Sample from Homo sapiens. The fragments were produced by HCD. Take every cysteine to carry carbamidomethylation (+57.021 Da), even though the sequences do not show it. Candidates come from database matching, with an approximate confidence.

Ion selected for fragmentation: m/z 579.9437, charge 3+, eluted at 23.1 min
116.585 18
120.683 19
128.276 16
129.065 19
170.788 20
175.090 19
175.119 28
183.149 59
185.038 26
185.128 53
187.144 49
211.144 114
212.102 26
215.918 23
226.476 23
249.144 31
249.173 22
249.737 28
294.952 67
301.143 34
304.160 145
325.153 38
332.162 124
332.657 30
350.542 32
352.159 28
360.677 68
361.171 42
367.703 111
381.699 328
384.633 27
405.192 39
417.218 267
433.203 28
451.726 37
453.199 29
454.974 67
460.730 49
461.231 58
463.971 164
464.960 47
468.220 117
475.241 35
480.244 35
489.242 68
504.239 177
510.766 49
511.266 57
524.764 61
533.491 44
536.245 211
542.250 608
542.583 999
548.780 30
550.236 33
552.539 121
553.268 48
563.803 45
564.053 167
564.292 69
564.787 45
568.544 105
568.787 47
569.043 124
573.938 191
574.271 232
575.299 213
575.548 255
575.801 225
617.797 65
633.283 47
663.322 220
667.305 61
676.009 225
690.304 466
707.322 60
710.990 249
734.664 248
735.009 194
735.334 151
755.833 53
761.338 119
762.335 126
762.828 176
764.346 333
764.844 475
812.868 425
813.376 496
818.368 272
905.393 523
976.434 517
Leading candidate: LPNSNHVASGAGEAEER 99%
Modified residues: none
Monoisotopic mass: 1736.8078 Da
Mass error: +0.9 ppm
Bond coverage: 14 of 16
Species: Homo sapiens
Observed mass: 1736.809 Da
Residues the ladder does not order: S4-H6
Interpreted peaks: y16^3+ M+1 (542.58) | y16^3+ (542.25) | y9 (905.39) | y10 (976.43) | y16^2+ M+1 (813.38) | y15^2+ M+1 (764.84) | y6 (690.30) | y16^2+ (812.87) | y15^2+ (764.35) | b7^2+ (381.70) | y8 (818.37) | b8^2+ (417.22) | p-NH3^3+ (574.27) | b6 (663.32) | p-H2O^3+ (573.94) | y4 (504.24) | y2 (304.16) | b6^2+ (332.16) | y7 (761.34) | b2 (211.14) | b10^2+ (489.24) | b13^2+ (617.80) | b11^2+ (524.76) | y14^2+ (707.32) | a2 (183.15) | y15-NH3^2+ (755.83) | b9^2+ (460.73) | b12^2+ (553.27) | y5 (633.28) | b9-H2O^2+ (451.73) | b10-H2O^2+ (480.24) | PNSNH internal (550.24) | y9^2+ (453.20) | y3 (433.20) | y1 (175.12) | PN internal (212.10) | GA internal (129.07)